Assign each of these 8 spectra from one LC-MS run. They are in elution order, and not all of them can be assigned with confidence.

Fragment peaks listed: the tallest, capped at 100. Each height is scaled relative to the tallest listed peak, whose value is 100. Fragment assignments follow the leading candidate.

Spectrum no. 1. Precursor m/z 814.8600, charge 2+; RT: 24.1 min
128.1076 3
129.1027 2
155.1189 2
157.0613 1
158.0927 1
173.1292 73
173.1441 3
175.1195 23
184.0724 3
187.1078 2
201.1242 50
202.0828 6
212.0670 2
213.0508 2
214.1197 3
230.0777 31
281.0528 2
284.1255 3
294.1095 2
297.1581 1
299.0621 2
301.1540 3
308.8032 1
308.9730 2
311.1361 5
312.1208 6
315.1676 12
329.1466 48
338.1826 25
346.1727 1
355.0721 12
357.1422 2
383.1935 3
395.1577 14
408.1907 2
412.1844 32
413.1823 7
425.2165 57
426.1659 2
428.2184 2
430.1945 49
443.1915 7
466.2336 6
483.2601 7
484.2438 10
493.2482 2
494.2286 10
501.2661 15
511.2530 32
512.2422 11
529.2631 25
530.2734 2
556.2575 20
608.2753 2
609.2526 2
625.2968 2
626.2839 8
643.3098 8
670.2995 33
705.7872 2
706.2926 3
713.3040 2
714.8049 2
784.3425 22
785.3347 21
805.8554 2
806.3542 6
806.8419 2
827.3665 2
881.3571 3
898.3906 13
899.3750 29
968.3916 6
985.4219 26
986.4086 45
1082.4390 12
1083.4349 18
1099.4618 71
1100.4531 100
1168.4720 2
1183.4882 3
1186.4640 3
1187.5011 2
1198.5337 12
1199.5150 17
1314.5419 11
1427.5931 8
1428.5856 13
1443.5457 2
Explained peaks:
* 158.0927 = y(1)-NH3
* 173.1292 = a(2)
* 175.1195 = y(1)
* 184.0724 = NS-H2O internal
* 201.1242 = b(2)
* 202.0828 = NS internal
* 214.1197 = VN internal
* 230.0777 = ND internal
* 297.1581 = b(3)-H2O
* 301.1540 = VNS internal
* 315.1676 = b(3)
* 329.1466 = VND internal
* 338.1826 = y(2)
* 408.1907 = y(3)-NH3
* 412.1844 = b(4)-H2O
* 425.2165 = y(3)
* 428.2184 = VNDV internal
* 430.1945 = b(4)
* 443.1915 = NDVN internal
* 501.2661 = a(5)
* 511.2530 = b(5)-H2O
* 512.2422 = b(5)-NH3
* 529.2631 = b(5)
* 556.2575 = y(4)
* 625.2968 = b(6)-H2O
* 626.2839 = b(6)-NH3
* 643.3098 = b(6)
* 670.2995 = y(5)
* 705.7872 = y(12)-H2O(2+)
* 784.3425 = y(6)
* 805.8554 = precursor-H2O(2+)
* 881.3571 = y(7)-H2O
* 899.3750 = y(7)
* 968.3916 = y(8)-H2O
* 986.4086 = y(8)
* 1082.4390 = y(9)-H2O
* 1100.4531 = y(9)
* 1199.5150 = y(10)
* 1314.5419 = y(11)
* 1428.5856 = y(12)
Proposed peptide: TVNDVNSN[+0.9840]NNMSYR, likely; else TVNDVNSNN[+0.9840]NMSYR, unlikely; else TVNDVNSNNNMSYR selected as M+1, unlikely
Source protein: Activating transcription factor 7-interacting protein 1 (ATF7IP, Q6VMQ6)

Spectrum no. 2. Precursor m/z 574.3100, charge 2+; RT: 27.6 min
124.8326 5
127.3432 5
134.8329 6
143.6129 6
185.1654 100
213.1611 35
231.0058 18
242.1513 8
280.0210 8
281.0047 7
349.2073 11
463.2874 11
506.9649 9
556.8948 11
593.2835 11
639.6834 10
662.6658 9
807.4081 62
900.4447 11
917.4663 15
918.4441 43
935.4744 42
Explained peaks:
* 185.1654 = a(2)
* 213.1611 = b(2)
* 242.1513 = IQ internal
* 349.2073 = y(3)
* 593.2835 = y(5)
* 807.4081 = y(7)
* 917.4663 = y(8)-H2O
* 918.4441 = y(8)-NH3
* 935.4744 = y(8)
Proposed peptide: VIQTLEDTTK, probable
Source protein: TBC1 domain family member 9 (TBC1D9, Q6ZT07)
Order not fixed by the main ion series: V1-I2, T4-L5, E6-D7, T8-K10

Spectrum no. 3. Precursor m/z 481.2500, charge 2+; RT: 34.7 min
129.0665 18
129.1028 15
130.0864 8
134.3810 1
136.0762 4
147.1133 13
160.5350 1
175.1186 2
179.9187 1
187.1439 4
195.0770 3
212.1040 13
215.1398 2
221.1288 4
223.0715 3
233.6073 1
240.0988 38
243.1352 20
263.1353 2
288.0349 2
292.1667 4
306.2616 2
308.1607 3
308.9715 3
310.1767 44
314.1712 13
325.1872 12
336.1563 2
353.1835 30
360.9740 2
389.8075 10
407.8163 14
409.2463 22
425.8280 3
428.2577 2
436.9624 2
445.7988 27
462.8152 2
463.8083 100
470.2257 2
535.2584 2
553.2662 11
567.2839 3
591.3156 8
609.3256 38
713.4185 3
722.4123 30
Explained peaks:
* 129.1028 = y(1)-H2O
* 130.0864 = y(1)-NH3
* 136.0762 = Imm-Y
* 147.1133 = y(1)
* 212.1040 = a(2)
* 215.1398 = LE-CO internal
* 223.0715 = b(2)-NH3
* 240.0988 = b(2)
* 243.1352 = LE internal
* 292.1667 = y(2)-H2O
* 310.1767 = y(2)
* 314.1712 = LEA internal
* 325.1872 = a(3)
* 336.1563 = b(3)-NH3
* 353.1835 = b(3)
* 409.2463 = y(3)
* 535.2584 = b(5)-H2O
* 553.2662 = b(5)
* 591.3156 = y(5)-H2O
* 609.3256 = y(5)
* 722.4123 = y(6)
Proposed peptide: [-17.0265]-QQLEAVYK, probable
Source protein: Activating transcription factor 7-interacting protein 1 (ATF7IP, Q6VMQ6)
Order not fixed by the main ion series: Q1-Q2, E4-A5

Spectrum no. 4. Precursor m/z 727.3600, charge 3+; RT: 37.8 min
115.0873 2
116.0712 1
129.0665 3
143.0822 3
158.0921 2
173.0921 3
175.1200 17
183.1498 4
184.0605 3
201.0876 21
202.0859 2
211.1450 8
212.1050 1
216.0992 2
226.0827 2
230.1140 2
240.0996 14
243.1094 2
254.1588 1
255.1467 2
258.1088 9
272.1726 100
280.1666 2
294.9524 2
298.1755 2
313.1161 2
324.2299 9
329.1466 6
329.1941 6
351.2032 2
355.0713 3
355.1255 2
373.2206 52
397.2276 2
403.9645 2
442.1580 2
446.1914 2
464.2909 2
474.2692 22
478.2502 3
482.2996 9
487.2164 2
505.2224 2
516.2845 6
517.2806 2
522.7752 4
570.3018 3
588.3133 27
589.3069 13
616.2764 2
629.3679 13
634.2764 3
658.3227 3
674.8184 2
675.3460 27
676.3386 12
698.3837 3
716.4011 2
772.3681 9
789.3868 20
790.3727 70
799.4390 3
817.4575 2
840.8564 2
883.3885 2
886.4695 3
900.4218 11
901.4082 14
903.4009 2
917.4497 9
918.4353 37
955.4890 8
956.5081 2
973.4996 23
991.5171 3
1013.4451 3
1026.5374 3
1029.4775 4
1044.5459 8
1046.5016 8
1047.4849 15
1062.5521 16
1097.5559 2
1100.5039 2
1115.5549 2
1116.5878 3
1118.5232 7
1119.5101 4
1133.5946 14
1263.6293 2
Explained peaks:
* 115.0873 = AA-CO internal
* 143.0822 = AA internal
* 158.0921 = y(1)-NH3
* 173.0921 = AE-CO internal
* 175.1200 = y(1)
* 183.1498 = a(2)
* 201.0876 = AE internal
* 211.1450 = b(2)
* 212.1050 = SAA-H2O internal
* 216.0992 = NT internal
* 230.1140 = SAA internal
* 240.0996 = EQ-H2O internal
* 255.1467 = y(2)-NH3
* 258.1088 = EQ internal
* 272.1726 = y(2)
* 280.1666 = PIS-H2O internal
* 298.1755 = PIS internal
* 324.2299 = b(3)
* 329.1466 = AEQ internal
* 373.2206 = y(3)
* 464.2909 = b(5)-H2O
* 474.2692 = y(4)
* 482.2996 = b(5)
* 516.2845 = PISAF internal
* 570.3018 = y(5)-H2O
* 588.3133 = y(5)
* 629.3679 = b(6)
* 658.3227 = y(6)-NH3
* 675.3460 = y(6)
* 716.4011 = b(7)
* 772.3681 = y(7)-H2O
* 790.3727 = y(7)
* 799.4390 = b(8)-H2O
* 817.4575 = b(8)
* 886.4695 = b(9)-H2O
* 900.4218 = y(8)-H2O
* 901.4082 = y(8)-NH3
* 918.4353 = y(8)
* 973.4996 = b(10)-H2O
* 991.5171 = b(10)
* 1044.5459 = b(11)-H2O
* 1047.4849 = y(9)
* 1062.5521 = b(11)
* 1100.5039 = y(10)-H2O
* 1118.5232 = y(10)
* 1133.5946 = b(12)
Proposed peptide: IPISAFSTSSAAEQN[+0.9840]SNTTPR, possible; else IPISAFSTSSAAEQ[+0.9840]NSNTTPR, unlikely; else IPISAFSTSSAAEQNSNTTPR selected as M+1, unlikely
Source protein: Activating transcription factor 7-interacting protein 1 (ATF7IP, Q6VMQ6)

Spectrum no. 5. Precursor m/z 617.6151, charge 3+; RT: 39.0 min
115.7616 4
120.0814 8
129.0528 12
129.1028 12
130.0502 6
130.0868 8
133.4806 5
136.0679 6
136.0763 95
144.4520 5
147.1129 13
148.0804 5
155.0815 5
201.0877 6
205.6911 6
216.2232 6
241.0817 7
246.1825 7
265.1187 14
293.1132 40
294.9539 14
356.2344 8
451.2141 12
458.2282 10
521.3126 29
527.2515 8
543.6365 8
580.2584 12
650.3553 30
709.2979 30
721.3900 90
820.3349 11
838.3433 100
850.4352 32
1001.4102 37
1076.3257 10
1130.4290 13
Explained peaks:
* 120.0814 = Imm-F
* 129.1028 = y(1)-H2O
* 130.0868 = y(1)-NH3
* 136.0763 = Imm-Y
* 147.1129 = y(1)
* 201.0877 = EA internal
* 246.1825 = y(2)
* 265.1187 = EY-CO internal
* 293.1132 = EY internal
* 451.2141 = b(3)
* 521.3126 = y(4)
* 580.2584 = b(4)
* 650.3553 = y(5)
* 709.2979 = b(5)
* 721.3900 = y(6)
* 820.3349 = b(6)-H2O
* 838.3433 = b(6)
* 850.4352 = y(7)
* 1001.4102 = b(7)
Proposed peptide: RYMEEEYEAEFQVK, confident
Source protein: Activating transcription factor 7-interacting protein 1 (ATF7IP, Q6VMQ6)
Order not fixed by the main ion series: R1-M3, F11-Q12

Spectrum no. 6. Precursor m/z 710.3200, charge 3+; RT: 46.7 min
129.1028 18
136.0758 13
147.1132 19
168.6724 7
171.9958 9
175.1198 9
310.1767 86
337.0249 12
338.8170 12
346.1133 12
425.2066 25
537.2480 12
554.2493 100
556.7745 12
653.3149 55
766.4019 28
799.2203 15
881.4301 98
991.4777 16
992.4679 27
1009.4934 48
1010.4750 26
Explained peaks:
* 129.1028 = y(1)-H2O
* 136.0758 = Imm-Y
* 147.1132 = y(1)
* 310.1767 = y(2)
* 425.2066 = y(3)
* 554.2493 = y(4)
* 653.3149 = y(5)
* 766.4019 = y(6)
* 881.4301 = y(7)
* 991.4777 = y(8)-H2O
* 992.4679 = y(8)-NH3
* 1009.4934 = y(8)
Proposed peptide: TSQNSELN[+0.9840]NMQDLVEDYK, unlikely; else TSQN[+0.9840]SELNNMQDLVEDYK, unlikely; else TSQ[+0.9840]NSELNNMQDLVEDYK, unlikely; else TSQNSELNNMQDLVEDYK selected as M+1, unlikely

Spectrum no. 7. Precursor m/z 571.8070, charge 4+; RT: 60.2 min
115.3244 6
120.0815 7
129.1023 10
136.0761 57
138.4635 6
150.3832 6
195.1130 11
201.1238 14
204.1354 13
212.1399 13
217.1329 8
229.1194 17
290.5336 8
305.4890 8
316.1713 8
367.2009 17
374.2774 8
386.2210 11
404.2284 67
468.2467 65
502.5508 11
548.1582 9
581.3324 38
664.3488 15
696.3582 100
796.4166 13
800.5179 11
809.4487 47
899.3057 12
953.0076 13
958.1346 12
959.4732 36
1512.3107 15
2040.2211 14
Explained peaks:
* 120.0815 = Imm-F
* 129.1023 = y(1)-H2O
* 136.0761 = Imm-Y
* 201.1238 = LD-CO internal
* 204.1354 = y(2)
* 229.1194 = LD internal
* 367.2009 = y(3)
* 386.2210 = b(3)-H2O
* 404.2284 = b(3)
* 468.2467 = y(4)
* 581.3324 = y(5)
* 664.3488 = b(5)
* 696.3582 = y(6)
* 809.4487 = y(7)
Proposed peptide: KFQPYKPFYYILDITYGK, probable
Source protein: Histone-lysine N-methyltransferase SETDB1 (SETDB1, Q15047)
Order not fixed by the main ion series: K1-Q3, P4-Y5, K6-I11, G17-K18

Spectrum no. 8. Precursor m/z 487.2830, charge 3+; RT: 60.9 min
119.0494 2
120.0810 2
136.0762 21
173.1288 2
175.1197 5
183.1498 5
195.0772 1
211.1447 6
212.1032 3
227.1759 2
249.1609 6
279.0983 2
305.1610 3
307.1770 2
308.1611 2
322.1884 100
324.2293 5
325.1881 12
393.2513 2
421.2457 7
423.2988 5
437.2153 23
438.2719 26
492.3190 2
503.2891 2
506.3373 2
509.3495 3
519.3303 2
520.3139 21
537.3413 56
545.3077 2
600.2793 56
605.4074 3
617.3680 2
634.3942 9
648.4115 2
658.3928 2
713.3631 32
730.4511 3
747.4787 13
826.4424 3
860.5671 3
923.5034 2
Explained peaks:
* 120.0810 = Imm-F
* 136.0762 = Imm-Y
* 175.1197 = y(1)
* 183.1498 = PL-CO internal
* 195.0772 = b(2)-NH3
* 211.1447 = PL internal
* 212.1032 = b(2)
* 227.1759 = LL internal
* 279.0983 = YD internal
* 305.1610 = y(2)-NH3
* 307.1770 = b(3)-H2O
* 308.1611 = b(3)-NH3
* 322.1884 = y(2)
* 324.2293 = PLL internal
* 325.1881 = b(3)
* 421.2457 = b(4)-NH3
* 423.2988 = PLLV internal
* 437.2153 = y(3)
* 438.2719 = b(4)
* 509.3495 = a(5)
* 519.3303 = b(5)-H2O
* 520.3139 = b(5)-NH3
* 537.3413 = b(5)
* 600.2793 = y(4)
* 617.3680 = b(6)-NH3
* 634.3942 = b(6)
* 713.3631 = y(5)
* 730.4511 = b(7)-NH3
* 747.4787 = b(7)
* 826.4424 = y(6)
* 860.5671 = b(8)
* 923.5034 = y(7)
Proposed peptide: NPLLVPLLYDFR, confident
Source protein: Histone-lysine N-methyltransferase SETDB1 (SETDB1, Q15047)
Order not fixed by the main ion series: N1-P2

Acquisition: Sample organism: Homo sapiens. Protease for the digest: trypsin. Precursors were fragmented using HCD.